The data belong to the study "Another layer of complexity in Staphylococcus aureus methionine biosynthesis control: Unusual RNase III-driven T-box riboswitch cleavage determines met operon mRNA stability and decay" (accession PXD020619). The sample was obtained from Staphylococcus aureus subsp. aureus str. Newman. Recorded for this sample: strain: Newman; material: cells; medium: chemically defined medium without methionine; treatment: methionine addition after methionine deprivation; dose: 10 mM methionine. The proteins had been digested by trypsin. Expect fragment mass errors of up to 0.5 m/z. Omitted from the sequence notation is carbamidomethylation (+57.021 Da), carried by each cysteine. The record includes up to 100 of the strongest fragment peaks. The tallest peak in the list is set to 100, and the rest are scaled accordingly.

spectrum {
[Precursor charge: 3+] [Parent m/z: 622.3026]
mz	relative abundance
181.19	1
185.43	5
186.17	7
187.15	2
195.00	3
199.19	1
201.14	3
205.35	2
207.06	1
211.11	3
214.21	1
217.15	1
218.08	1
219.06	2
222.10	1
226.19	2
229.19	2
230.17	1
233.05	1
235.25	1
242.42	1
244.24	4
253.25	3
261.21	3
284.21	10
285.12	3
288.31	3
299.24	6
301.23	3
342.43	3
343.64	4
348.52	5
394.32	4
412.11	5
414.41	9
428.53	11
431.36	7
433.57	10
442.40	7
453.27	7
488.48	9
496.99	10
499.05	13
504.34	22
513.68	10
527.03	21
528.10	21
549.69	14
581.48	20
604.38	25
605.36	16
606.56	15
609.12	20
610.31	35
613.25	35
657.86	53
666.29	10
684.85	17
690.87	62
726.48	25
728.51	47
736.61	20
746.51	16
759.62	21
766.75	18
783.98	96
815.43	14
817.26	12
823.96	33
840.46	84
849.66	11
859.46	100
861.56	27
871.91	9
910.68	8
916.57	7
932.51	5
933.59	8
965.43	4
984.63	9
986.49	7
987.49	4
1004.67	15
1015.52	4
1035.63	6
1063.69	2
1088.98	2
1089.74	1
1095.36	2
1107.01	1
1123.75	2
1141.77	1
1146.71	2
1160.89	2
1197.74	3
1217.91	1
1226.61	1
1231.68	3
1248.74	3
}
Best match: ANIDYKDIADEIREAE
Estimated confidence: 0.99
Mods: none
Calculated mass: 1863.8850 Da
Precursor error: +0.5 ppm
Matched intensity: 45%
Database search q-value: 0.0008
From protein: Alpha-acetolactate decarboxylase (alsD, A0A0H3K9X8)
Protein positions: 223-238
Taxon: Staphylococcus aureus
Order not fixed by the main ion series: A1-N2, Y5-I8
Peak annotations: 186.17 b2+; 201.14 y2-H2O+; 299.24 b3+; 414.41 b4+; 431.36 y7++; 504.34 y4+; 726.48 y12++; 728.51 y6-H2O+; 746.51 y6+; 759.62 b13++; 783.98 y13++; 823.96 b14++; 840.46 y14++; 859.46 b15++; 861.56 y7+; 916.57 b8-NH3+; 932.51 y8+; 933.59 b8+; 1004.67 b9+; 1231.68 b11-NH3+; 1248.74 b11+